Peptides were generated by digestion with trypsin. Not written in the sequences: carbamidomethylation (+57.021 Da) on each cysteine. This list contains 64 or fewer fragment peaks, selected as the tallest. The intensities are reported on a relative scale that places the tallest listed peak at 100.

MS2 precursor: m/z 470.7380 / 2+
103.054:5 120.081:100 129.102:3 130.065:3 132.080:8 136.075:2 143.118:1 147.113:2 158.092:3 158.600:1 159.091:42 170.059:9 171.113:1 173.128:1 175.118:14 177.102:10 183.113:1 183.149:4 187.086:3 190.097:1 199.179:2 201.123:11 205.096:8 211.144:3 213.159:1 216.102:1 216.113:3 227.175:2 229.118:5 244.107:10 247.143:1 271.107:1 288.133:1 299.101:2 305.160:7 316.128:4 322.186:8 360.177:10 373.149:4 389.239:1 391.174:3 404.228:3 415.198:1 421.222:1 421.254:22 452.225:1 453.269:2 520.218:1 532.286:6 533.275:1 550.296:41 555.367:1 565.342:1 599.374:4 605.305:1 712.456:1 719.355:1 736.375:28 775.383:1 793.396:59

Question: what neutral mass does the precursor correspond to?
939.461 Da, which is the difference m/z − 1.00728 multiplied by 2.

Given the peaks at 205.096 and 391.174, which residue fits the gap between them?
The two peaks differ by 186.078; this matches tryptophan (W), residue mass 186.079.

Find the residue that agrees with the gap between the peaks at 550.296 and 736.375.
The residue mass of tryptophan (W) is 186.079, which matches the gap of 186.079.

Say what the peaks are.
y1 = 175.118; y2 = 322.186; y3 = 421.254; y4 = 550.296; y5 = 736.375; y6 = 793.396; b2 = 205.096; b3 = 391.174; b4 = 520.218; y1-NH3 = 158.092; y2-NH3 = 305.160; y3-NH3 = 404.228; y4-H2O = 532.286; y4-NH3 = 533.275; y5-NH3 = 719.355; y5-NH3 2+ = 360.177; y6-H2O = 775.383; b2-H2O = 187.086; a2 = 177.102; internal-EV-CO = 201.123; internal-GW-CO = 216.113; internal-EV = 229.118; internal-GW = 244.107; internal-VF = 247.143; internal-WE-CO = 288.133; internal-WE = 316.128; internal-GWE = 373.149; internal-WEV = 415.198; Imm-F = 120.081; Imm-W = 159.091

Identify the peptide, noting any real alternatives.
- FGWEVFR (confident)